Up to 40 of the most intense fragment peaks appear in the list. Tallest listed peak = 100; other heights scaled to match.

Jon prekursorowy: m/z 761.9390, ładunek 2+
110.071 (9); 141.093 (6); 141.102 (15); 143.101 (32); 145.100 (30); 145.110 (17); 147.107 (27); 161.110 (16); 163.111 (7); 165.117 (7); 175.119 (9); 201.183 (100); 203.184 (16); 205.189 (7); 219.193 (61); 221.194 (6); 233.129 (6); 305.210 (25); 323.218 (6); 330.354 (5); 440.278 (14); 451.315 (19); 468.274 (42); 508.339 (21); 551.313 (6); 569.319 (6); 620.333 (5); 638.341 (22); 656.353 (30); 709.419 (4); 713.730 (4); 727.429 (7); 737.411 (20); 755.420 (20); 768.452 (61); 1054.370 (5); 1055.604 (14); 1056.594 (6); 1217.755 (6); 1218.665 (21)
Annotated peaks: 451.315 = y1 +K[+304.2054], 508.339 = y2 +G, 768.452 = y4 +PY, 1055.604 = y7 +TSV, 468.274 = b1 +[+304.2054]-Y, 569.319 = b2 +T, 656.353 = b3 +S, 755.420 = b4 +V, 551.313 = b2-H2O, 638.341 = b3-H2O, 737.411 = b4-H2O, 440.278 = a1, 727.429 = a4, 305.210 = tag ion
Ranking:
- [+304.2054]-YTSVPYGK[+304.2054] [almost certain, 99%]
Calculated monoisotopic mass: 1521.8653 Da
Error: -1.2 ppm
Explained intensity: 42%
Cleavages seen: 6 of 7
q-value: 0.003
Measured neutral mass: 1521.863 Da

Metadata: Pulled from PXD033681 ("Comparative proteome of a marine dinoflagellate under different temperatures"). Material from Prorocentrum donghaiense was analysed. Conditions of this sample: material: cells; medium: K medium in filtered seawater (30 psu); itraq mix: 19, 22, 25 and 28 °C, two biological replicates each. The proteins were cleaved with trypsin. Precursors were fragmented using HCD; instrument: Q Exactive.